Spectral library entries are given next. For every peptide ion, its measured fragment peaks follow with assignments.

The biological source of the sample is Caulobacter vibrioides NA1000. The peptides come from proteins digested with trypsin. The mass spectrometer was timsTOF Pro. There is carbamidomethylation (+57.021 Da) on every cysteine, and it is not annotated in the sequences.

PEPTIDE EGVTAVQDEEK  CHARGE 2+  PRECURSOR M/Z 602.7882
1205.594,152
1080.506,32
1077.505,51
1075.572,36
1075.516,82 [y10]
1025.809,35
1022.477,105
1018.512,82 [y9]
1006.457,35
986.494,61
977.433,49
961.453,102
951.448,89
919.435,658 [y8]
906.436,47
849.374,53
840.450,53
818.386,999 [y7]
802.399,41
799.414,36
783.440,57
759.396,151
747.506,47
747.380,48
747.355,353 [y6]
745.342,90
742.199,33
739.350,80
731.334,38
718.994,51
697.327,47
696.404,37
691.273,28
688.300,37
685.362,112 [b7]
681.318,64
674.281,32
658.389,46
648.279,528 [y5]
640.269,75
632.273,38
632.253,69
631.274,31
631.258,47 [y5-17]
630.355,33
616.309,42
605.281,38
604.810,859
598.289,42
595.804,160
595.786,63
593.828,47
593.793,70 [precursor-18^2+]
593.307,54
584.776,264
583.320,170
575.295,54
571.280,109
571.265,28
568.793,85
567.747,74
533.684,58
520.220,136 [y4]
514.214,69
513.205,63
511.745,148
503.232,95
486.270,96
482.277,63
477.231,63
475.151,73
474.208,125
469.262,283
465.645,41
464.262,90
453.789,84
451.714,164 [y8-17^2+]
441.215,36
438.230,74
428.247,48
423.209,80
422.210,35
416.680,78
405.196,52 [y3]
402.180,67
392.133,44
385.221,68
370.905,35
370.158,42
369.174,85 [b4-18]
368.229,46
351.188,73
351.167,253
343.157,79 [int VQD]
311.172,75
307.143,77
287.139,74
286.136,65 [b3]
286.123,53
240.140,121
Match probability: 99%

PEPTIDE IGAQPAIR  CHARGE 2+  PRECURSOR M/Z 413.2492
740.410,11
735.412,18
712.445,18
712.408,999 [y7]
712.373,29
706.397,11
695.388,48 [y7-17]
681.318,11
671.377,14
655.389,227 [y6]
652.386,17
638.367,14 [y6-17]
627.391,28
607.313,10
594.332,59
593.336,14
584.350,123 [y5]
578.307,12
571.345,14
569.363,11
567.321,27 [y5-17]
567.292,24
566.359,20
566.342,19
564.285,10
549.316,46
549.243,13
546.293,10
538.301,35 [b6]
530.327,13
521.268,12 [b6-17]
499.295,39
493.275,13
482.277,13
457.251,30
456.312,17
456.293,792 [y4]
451.239,12
447.266,11
439.266,153 [y4-17]
438.278,25
428.247,10
426.244,14
426.217,28
423.248,14
400.251,11
397.210,11
386.215,40
378.694,16
369.190,19
368.196,18 [int AQPA]
365.227,10
365.209,11
365.094,10
359.241,74 [y3]
345.104,12
344.187,11
342.210,10 [y3-17]
340.809,11
327.165,13
323.173,15
321.127,11
319.141,14
318.222,13
318.132,12
311.122,17
310.148,11
298.149,12
289.163,14
289.133,10
288.201,30 [y2]
282.183,32 [int PAI]
271.177,51 [y2-17]
271.161,16
259.177,36
257.121,13
256.165,12
254.187,17
243.146,14
242.145,10
212.105,16
210.092,11
Match probability: 99%